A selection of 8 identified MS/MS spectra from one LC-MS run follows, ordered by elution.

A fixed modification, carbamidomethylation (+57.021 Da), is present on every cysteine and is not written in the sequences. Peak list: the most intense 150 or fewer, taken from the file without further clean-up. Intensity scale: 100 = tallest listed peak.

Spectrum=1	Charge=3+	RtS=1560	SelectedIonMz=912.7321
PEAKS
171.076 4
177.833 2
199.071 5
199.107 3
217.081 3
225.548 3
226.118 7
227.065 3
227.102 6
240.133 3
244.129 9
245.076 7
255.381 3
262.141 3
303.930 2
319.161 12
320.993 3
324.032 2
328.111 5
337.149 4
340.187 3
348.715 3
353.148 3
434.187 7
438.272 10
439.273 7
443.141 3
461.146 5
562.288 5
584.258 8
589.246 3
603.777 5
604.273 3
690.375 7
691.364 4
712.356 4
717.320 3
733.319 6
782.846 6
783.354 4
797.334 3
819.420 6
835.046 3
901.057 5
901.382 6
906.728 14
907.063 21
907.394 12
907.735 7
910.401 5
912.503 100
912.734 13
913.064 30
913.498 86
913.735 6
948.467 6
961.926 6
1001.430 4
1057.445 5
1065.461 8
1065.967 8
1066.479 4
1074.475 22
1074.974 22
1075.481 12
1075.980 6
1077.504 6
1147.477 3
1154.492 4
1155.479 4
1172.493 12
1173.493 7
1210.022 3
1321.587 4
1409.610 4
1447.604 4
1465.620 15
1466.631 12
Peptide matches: {"ESEDKPEIEDVGSDEEEEKKDGDK": "confident, 99%"}
Calculated mass: 2735.1781 Da
Precursor error: -1.3 ppm
Residues whose order the peaks leave open: E1-S2, E3-D4, P6-D10, G12-S13, D23-K24
Peak annotations: b2-H2O (199.07), internal PE-CO (199.11), b2 (217.08), internal ED-H2O (227.07), internal PE (227.10), y2-H2O (244.13), internal ED (245.08), y2 (262.14), y3 (319.16), b3-H2O (328.11), internal PEI (340.19), y4 (434.19), b4-H2O (443.14), b4 (461.15), y5 (562.29), internal PEIED (584.26), b5 (589.25), y10++ (603.78), y10++ M+1 (604.27), y6 (690.38), y13++ (733.32), y14++ (782.85), y14++ M+1 (783.35), b7-H2O (797.33), y7 (819.42), precursor-H2O+++ (906.73), precursor-H2O+++ M+1 (907.06), precursor-H2O+++ M+2 (907.39), precursor-H2O+++ M+3 (907.74), precursor+++ (912.73), precursor+++ M+1 (913.06), y8 (948.47), y19-H2O++ (1065.46), y19-H2O++ M+1 (1065.97), y19-H2O++ M+2 (1066.48), y19++ (1074.48), y19++ M+1 (1074.97), y19++ M+2 (1075.48), y19++ M+3 (1075.98), y9 (1077.50), b10-H2O (1154.49), b10-NH3 (1155.48), b10 (1172.49), b10 M+1 (1173.49), y11 (1321.59), y13-H2O (1447.60), y13 (1465.62), y13 M+1 (1466.63)

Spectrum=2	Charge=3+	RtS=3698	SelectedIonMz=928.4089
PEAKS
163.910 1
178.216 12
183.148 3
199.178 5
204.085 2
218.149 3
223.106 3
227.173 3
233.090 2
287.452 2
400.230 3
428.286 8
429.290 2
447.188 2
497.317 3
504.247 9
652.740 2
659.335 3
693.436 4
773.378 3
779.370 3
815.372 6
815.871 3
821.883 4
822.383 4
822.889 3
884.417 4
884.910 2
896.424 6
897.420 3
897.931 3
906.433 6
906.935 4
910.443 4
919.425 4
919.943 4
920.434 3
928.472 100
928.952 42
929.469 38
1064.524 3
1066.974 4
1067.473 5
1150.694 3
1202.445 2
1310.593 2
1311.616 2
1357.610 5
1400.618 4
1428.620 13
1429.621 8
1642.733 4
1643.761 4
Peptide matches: {"YSAGCIYYYPSFHYTHNPSQAEK": "probable, 90%"}
Calculated mass: 2782.2122 Da
Precursor error: -2.6 ppm
Residues whose order the peaks leave open: S2-Y9, P10-F12, H13-T15, P18-K23
Peak annotations: a2 (223.11), b2-H2O (233.09), y6 (659.34), y7 (773.38), y14++ (821.88), y14++ M+1 (822.38), y14++ M+2 (822.89), y8 (910.44), y22++ (1310.59), y11 (1311.62), y14 (1642.73)

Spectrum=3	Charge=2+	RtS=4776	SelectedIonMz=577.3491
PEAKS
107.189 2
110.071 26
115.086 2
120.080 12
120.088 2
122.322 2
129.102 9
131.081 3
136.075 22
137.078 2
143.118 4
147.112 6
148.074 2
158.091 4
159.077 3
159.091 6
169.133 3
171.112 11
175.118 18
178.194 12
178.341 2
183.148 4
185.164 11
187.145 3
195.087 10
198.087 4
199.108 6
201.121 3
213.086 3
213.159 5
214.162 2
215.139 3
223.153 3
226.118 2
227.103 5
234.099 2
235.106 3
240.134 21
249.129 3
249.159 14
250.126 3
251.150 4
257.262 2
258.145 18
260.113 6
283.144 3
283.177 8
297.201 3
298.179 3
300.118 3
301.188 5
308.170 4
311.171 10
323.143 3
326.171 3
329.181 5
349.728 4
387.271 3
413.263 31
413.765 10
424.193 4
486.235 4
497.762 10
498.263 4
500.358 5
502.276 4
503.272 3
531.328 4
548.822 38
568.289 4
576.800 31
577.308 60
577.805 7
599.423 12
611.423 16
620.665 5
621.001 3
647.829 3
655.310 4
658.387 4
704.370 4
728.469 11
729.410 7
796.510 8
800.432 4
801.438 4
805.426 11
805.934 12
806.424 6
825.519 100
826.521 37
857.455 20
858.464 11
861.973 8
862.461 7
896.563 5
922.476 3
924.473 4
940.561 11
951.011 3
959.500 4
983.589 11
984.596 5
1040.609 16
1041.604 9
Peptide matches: {"LGSAPEVLLVR": "confident, 99%"}
Calculated mass: 1152.6867 Da
Precursor error: -2.6 ppm
Residues whose order the peaks leave open: L9-V10
Peak annotations: a2 (143.12), y1-NH3 (158.09), b2 (171.11), y1 (175.12), b3-H2O (240.13), b3 (258.15), a4 (301.19), b4-H2O (311.17), internal PEV (326.17), b4 (329.18), y3 (387.27), y7++ (413.26), y7++ M+1 (413.77), y4 (500.36), y5 (599.42), y6 (728.47), y7 (825.52), y7 M+1 (826.52), y8 (896.56), y9 (983.59), y9 M+1 (984.60), y10 (1040.61), y10 M+1 (1041.60)

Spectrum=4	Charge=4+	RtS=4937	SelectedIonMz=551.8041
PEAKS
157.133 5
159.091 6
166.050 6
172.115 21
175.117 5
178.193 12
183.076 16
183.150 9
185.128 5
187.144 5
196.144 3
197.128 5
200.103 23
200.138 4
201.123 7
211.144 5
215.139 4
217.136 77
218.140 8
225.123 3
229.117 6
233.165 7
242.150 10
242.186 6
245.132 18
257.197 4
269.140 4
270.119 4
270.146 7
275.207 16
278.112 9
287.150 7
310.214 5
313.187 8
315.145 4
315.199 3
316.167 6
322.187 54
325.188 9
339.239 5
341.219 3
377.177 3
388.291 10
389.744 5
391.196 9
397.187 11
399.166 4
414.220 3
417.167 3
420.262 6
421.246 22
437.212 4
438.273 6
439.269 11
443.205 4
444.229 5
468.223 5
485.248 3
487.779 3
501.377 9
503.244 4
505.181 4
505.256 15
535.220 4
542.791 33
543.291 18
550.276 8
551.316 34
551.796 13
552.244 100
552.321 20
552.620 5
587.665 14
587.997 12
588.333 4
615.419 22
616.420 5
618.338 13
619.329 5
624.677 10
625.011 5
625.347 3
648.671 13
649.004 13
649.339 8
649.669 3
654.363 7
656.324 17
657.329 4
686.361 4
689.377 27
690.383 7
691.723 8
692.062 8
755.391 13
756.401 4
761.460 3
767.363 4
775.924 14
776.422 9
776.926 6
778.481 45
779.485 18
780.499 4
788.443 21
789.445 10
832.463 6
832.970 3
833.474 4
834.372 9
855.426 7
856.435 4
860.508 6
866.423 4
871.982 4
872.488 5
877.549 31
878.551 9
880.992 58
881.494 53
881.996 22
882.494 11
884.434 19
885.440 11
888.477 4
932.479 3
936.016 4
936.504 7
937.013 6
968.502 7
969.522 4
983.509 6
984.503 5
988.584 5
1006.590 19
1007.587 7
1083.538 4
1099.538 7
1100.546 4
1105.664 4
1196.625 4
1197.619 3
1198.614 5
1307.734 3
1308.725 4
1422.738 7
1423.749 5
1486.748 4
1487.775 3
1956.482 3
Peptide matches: {"MLAQPLKDSDVEVYNIIKK": "confident, 99%"}
Calculated mass: 2203.1922 Da
Precursor error: -2.2 ppm
Residues whose order the peaks leave open: D8-D10
Peak annotations: a2 (217.14), a2 M+1 (218.14), b2 (245.13), y2-H2O (257.20), y2 (275.21), internal LAQ (313.19), b3 (316.17), internal PLK (339.24), internal NII (341.22), y3 (388.29), y6++ (389.74), internal YNI (391.20), b4 (444.23), y4 (501.38), y15+++ (587.67), y15+++ M+1 (588.00), y15+++ M+2 (588.33), y5 (615.42), y5 M+1 (616.42), b6 (654.36), internal PLKDSD (656.32), internal PLKDSD M+1 (657.33), y18+++ (691.72), y18+++ M+1 (692.06), y6-NH3 (761.46), y13++ (775.92), y13++ M+1 (776.42), y13++ M+2 (776.93), y6 (778.48), y6 M+1 (779.49), y14++ (832.46), y14++ M+1 (832.97), y14++ M+2 (833.47), y15-H2O++ (871.98), y15-H2O++ M+1 (872.49), y7 (877.55), y7 M+1 (878.55), y15++ (880.99), y15++ M+1 (881.49), y15++ M+2 (882.00), y15++ M+3 (882.49), y16-H2O++ (936.02), y16-NH3++ (936.50), y16-NH3++ M+1 (937.01), y8-H2O (988.58), y8 (1006.59), y8 M+1 (1007.59), b10 (1099.54), b10 M+1 (1100.55), y9 (1105.66), b11 (1198.61), y12 (1422.74), y12 M+1 (1423.75)

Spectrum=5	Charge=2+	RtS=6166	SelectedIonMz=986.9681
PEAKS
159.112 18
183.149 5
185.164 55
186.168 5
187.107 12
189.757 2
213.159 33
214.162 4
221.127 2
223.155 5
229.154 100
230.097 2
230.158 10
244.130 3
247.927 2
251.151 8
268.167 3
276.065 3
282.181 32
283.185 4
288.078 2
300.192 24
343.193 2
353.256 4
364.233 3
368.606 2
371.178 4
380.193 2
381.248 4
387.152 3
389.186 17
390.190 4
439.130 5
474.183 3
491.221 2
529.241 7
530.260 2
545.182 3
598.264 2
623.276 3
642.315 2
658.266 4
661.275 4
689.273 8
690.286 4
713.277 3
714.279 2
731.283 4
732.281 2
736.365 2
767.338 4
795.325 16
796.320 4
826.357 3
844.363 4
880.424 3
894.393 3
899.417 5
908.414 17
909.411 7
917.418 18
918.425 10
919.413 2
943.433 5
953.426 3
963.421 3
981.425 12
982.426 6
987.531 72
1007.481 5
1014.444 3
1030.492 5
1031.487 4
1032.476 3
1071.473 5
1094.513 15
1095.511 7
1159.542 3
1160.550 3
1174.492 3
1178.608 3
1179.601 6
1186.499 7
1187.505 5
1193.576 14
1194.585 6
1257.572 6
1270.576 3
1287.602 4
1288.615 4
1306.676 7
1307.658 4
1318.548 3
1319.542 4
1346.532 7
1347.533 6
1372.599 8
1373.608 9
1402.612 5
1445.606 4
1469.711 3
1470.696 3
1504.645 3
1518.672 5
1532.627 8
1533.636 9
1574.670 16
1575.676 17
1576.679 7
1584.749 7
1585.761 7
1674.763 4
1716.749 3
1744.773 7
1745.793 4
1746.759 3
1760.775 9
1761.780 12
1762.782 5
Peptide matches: {"IVSVGDDQEIHIYDCPI": "confident, 99%"}
Calculated mass: 1971.9248 Da
Precursor error: -1.6 ppm
Residues whose order the peaks leave open: I1-V2, G5-D6, P16-I17
Peak annotations: internal VS-CO (159.11), a2 (185.16), a2 M+1 (186.17), internal VS (187.11), b2 (213.16), b2 M+1 (214.16), internal IH-CO (223.16), y2 (229.15), y2 M+1 (230.16), internal SVG (244.13), internal IH (251.15), internal DC (276.07), b3-H2O (282.18), b3-H2O M+1 (283.19), b3 (300.19), internal IHI (364.23), internal EIH (380.19), b4-H2O (381.25), internal VGDD (387.15), y3 (389.19), y3 M+1 (390.19), internal YDC (439.13), internal HIYD (529.24), y7-H2O (899.42), y7 (917.42), y7 M+1 (918.43), b9 (943.43), y8 (1030.49), y8 M+1 (1031.49), y9 (1159.54), y9 M+1 (1160.55), b11 (1193.58), b11 M+1 (1194.59), y10-NH3 (1270.58), y10 (1287.60), y10 M+1 (1288.62), b12 (1306.68), y11 (1402.61), b13 (1469.71), y13 (1574.67), y13 M+1 (1575.68), y13 M+2 (1576.68), b14 (1584.75), b14 M+1 (1585.76), b15 (1744.77), y15 (1760.78), y15 M+1 (1761.78), y15 M+2 (1762.78)

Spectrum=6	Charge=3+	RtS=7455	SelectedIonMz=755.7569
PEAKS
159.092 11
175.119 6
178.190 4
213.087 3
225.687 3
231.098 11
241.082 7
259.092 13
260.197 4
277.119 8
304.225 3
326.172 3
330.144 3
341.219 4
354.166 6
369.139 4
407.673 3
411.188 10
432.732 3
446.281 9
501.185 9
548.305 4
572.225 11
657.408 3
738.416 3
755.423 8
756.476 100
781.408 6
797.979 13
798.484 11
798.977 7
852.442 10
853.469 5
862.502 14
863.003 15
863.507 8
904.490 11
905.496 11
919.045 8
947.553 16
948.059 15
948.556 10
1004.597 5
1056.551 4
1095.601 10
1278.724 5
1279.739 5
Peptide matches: {"EELGLEGQLILRPSNGIWIK": "probable, 90%"}
Calculated mass: 2264.2529 Da
Precursor error: -1.8 ppm
Residues whose order the peaks leave open: G7-I17, I19-K20
Peak annotations: imm W (159.09), a2 (231.10), b2-H2O (241.08), b2 (259.09), y2 (260.20), b3-H2O (354.17), b4-H2O (411.19), y3 (446.28), y14++ (797.98), y14++ M+1 (798.48), y15++ (862.50), y15++ M+1 (863.00), y15++ M+2 (863.51), y16++ (919.05), y17++ (947.55), y17++ M+1 (948.06), y17++ M+2 (948.56)

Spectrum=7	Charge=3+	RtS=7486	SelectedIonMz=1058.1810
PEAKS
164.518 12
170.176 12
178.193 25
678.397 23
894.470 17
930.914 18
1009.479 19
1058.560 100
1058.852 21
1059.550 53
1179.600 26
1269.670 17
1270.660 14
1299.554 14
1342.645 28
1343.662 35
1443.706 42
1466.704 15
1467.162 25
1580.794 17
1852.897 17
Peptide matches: {"KIESEEYEEALSLAHTYGLDTDLVYQR": "probable, 90%"}
Calculated mass: 3171.5248 Da
Precursor error: -1.1 ppm
Residues whose order the peaks leave open: K1-A14, G18-L19, T21-D22, L23-R27
Peak annotations: y5 (678.40), y7 (894.47), y8 (1009.48), y10 (1179.60), y11 (1342.65), y12 (1443.71), y13 (1580.79)

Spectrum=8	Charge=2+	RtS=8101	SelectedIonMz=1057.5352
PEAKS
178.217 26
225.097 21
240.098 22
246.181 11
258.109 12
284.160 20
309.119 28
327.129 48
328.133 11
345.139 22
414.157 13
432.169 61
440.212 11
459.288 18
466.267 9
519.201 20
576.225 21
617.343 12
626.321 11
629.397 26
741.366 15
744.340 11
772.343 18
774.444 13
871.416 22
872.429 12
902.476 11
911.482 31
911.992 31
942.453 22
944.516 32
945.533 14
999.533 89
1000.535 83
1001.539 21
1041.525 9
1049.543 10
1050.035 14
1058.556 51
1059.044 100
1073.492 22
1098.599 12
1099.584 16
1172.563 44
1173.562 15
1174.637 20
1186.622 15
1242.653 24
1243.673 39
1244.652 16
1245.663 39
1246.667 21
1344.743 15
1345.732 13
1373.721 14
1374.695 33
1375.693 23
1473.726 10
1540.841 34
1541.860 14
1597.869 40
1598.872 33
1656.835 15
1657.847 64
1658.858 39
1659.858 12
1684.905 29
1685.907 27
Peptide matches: {"EQSLPSVMGSVPEGVLEDIK": "probable, 90%"}
Calculated mass: 2113.0613 Da
Precursor error: -2.6 ppm
Residues whose order the peaks leave open: E1-Q2, P5-V7, G9-S10, E13-V15, L16-K20
Peak annotations: b2-H2O (240.10), b2 (258.11), internal PSV (284.16), b3-H2O (327.13), b3-H2O M+1 (328.13), b3 (345.14), b4-H2O (440.21), y5 (617.34), b7 (741.37), y8 (902.48), y9 (999.53), y9 M+1 (1000.54), y9 M+2 (1001.54), y10 (1098.60), y12 (1242.65), y13 (1373.72), y16 (1656.84)

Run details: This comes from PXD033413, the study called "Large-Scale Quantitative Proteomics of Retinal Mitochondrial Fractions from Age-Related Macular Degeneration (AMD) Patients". The sample was obtained from Homo sapiens. The sample: material: retinal pigment epithelium, organelle-enriched fraction; clinical group: early AMD (Minnesota Grading System stage 2). Peptides were produced with trypsin as the protease. Note that the instrument was Orbitrap Fusion Lumos.